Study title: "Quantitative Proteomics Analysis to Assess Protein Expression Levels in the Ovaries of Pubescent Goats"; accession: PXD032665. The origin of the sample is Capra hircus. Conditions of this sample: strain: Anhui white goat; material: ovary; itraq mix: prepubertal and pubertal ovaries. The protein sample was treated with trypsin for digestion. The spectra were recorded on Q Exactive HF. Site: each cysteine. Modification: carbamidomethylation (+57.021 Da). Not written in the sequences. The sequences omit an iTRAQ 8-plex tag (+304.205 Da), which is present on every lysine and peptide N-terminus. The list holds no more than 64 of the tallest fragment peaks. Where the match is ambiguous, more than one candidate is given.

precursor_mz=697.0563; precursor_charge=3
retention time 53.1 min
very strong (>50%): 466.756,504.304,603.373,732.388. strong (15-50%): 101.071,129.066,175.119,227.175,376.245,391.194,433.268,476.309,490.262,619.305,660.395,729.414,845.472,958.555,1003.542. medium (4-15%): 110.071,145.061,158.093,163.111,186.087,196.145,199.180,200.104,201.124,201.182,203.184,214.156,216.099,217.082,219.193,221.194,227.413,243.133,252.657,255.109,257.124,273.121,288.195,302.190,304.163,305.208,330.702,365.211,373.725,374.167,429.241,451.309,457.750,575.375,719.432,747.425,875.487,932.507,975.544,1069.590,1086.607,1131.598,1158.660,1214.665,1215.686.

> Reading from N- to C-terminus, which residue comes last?
R = arginine.

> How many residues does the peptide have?
Residues: 18.

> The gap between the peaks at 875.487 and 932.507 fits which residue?
gap=57.020; residue=glycine (G); residue mass=57.021

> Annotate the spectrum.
{"y1 +R": 175.119, "y2 +E": 304.163, "y3 +S": 391.194, "y4 +V": 490.262, "y5 +E": 619.305, "y6 +L": 732.388, "y7 +L": 845.472, "y8 +L": 958.555, "y9 +Q": 1086.607, "y11 +GA": 1214.665, "b1 +A": 376.245, "b2 +G": 433.268, "b3 +A": 504.304, "b4 +V": 603.373, "b5 +G": 660.395, "b6 +S": 747.425, "b7 +Q": 875.487, "b8 +G": 932.507, "b9 +A": 1003.542, "b10 +Q": 1131.598, "y1-NH3": 158.093, "y3-NH3": 374.167, "y9-NH3": 1069.590, "b6-H2O": 729.414, "a3": 476.309, "a4": 575.375, "a6": 719.432, "a9": 975.544, "internal GA": 129.066, "internal GS": 145.061, "internal QG": 186.087, "internal LL-CO": 199.180, "internal AQ": 200.104, "internal SQ": 216.099, "internal SE": 217.082, "internal LL": 227.175, "internal LE": 243.133, "internal QGA": 257.124, "imm Q": 101.071}

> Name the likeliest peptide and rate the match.
#1 AGAVGSQGAQLLLEVSER (confidence 99%)

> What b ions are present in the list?
b1, b2, b3, b4, b5, b6, b7, b8, b9 and b10.

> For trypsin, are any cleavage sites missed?
There are none.